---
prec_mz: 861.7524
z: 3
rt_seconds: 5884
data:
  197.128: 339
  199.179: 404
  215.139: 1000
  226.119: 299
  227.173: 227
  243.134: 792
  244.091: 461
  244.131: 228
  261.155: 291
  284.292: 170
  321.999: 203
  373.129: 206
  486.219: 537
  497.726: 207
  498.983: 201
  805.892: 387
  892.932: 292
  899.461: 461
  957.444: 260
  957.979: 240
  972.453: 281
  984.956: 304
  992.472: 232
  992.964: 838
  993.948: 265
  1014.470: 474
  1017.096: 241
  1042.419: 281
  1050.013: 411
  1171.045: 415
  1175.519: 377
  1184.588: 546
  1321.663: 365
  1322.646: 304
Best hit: IEDQLAETAQYHGIN(+0.98)TFYNLNK - strong
Formula: C115H171N29O39 | Monoisotopic mass: 2582.2289 Da | Precursor error: +2.5 ppm | Backbone bonds with an ion: 10 of 21 | Observed mass: 2582.235 Da | Stretches of unproven order: I1-E2, D3-Q4, T8-Y11, G13-I14, T16-L20, N21-K22
Fragment annotation: a2 (215.139), y17(2+) (992.964), b2 (243.134), y10 (1184.588), b4 (486.219), y8 (1014.470), y7 (899.461), int(DQ) (244.091), y20(2+) (1171.045), y11 (1321.663), y15(2+) (892.932), y2 (261.155), y16(2+) (957.444), y2-NH3 (244.131)

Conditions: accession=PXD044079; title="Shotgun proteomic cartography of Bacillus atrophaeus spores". Sample: Bacillus atrophaeus ATCC 9372. Shotgun proteomics was used to catalogue the proteome of Bacillus atrophaeus spores, a biological indicator used to test decontamination procedures. Four spore protein samples were analysed. Sample conditions: strain: ATCC 9372; material: spores; extract: SDS-PAGE single band, trypsin digest. Digestion: trypsin. The data come from Q Exactive HF.